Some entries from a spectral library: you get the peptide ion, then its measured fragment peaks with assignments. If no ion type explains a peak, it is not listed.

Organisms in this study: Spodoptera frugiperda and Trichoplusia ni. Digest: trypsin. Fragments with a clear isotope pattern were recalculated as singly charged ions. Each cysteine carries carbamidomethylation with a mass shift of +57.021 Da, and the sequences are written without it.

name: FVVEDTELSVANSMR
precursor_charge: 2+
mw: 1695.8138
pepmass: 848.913
peaks:
- [120.081, 621, "imm(F)"]
- [171.149, 177, "internal-VV-CO"]
- [175.119, 229, "y1"]
- [199.144, 215, "internal-VV"]
- [201.123, 145, "internal-LS"]
- [219.149, 999, "a2"]
- [229.118, 219, "internal-VE"]
- [231.096, 67, "internal-TE"]
- [243.134, 100, "internal-EL"]
- [247.144, 847, "b2"]
- [344.145, 125, "internal-VED"]
- [346.213, 105, "b3"]
- [393.189, 58, "y3"]
- [507.235, 120, "y4"]
- [578.271, 271, "y5"]
- [677.339, 178, "y6"]
- [764.371, 522, "y7"]
- [877.456, 417, "y8"]
- [1006.500, 236, "y9"]
- [1107.547, 332, "y10"]
- [1222.574, 365, "y11"]
- [1351.616, 399, "y12"]
- [1450.685, 287, "y13"]
Conf.: high, 99%